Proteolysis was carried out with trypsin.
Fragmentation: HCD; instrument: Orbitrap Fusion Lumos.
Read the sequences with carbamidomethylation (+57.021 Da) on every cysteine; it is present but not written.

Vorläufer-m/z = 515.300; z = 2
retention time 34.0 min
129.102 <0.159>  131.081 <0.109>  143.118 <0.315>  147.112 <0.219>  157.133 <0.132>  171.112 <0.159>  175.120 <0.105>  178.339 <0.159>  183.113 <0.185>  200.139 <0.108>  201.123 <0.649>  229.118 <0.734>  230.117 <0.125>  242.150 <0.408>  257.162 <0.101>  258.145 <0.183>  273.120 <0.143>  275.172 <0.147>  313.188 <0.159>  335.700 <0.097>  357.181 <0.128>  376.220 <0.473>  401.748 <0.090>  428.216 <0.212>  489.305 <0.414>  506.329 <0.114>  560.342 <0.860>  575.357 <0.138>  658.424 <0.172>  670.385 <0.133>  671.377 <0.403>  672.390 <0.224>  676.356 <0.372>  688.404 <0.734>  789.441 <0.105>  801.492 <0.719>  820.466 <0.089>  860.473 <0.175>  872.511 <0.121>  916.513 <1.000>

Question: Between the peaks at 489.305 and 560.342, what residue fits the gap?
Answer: Difference 71.037, in line with alanine (A) (residue mass 71.037).

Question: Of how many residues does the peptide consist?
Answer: 9 residues in total.

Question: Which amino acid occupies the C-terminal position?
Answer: Lysine, i.e. K.

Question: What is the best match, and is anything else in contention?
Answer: IDIQALTQK - 0.99

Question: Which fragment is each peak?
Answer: {"y(1)-H2O+": 129.102, "y(1)+": 147.112, "a(2)+": 201.123, "b(2)+": 229.118, "internal-IQ": 242.150, "y(2)-H2O+": 257.162, "y(2)-NH3+": 258.145, "y(2)+": 275.172, "internal-IQA": 313.188, "y(6)-H2O++": 335.700, "internal-DIQ": 357.181, "y(3)+": 376.220, "internal-DIQA": 428.216, "y(4)+": 489.305, "y(5)+": 560.342, "y(6)-H2O+": 670.385, "y(6)-NH3+": 671.377, "y(6)+": 688.404, "y(7)+": 801.492, "y(8)+": 916.513}

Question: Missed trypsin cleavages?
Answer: There are none.

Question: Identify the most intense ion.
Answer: Ion y(8)+ is the peak at m/z 916.513: the last 8 residues (DIQALTQK), charge 1+.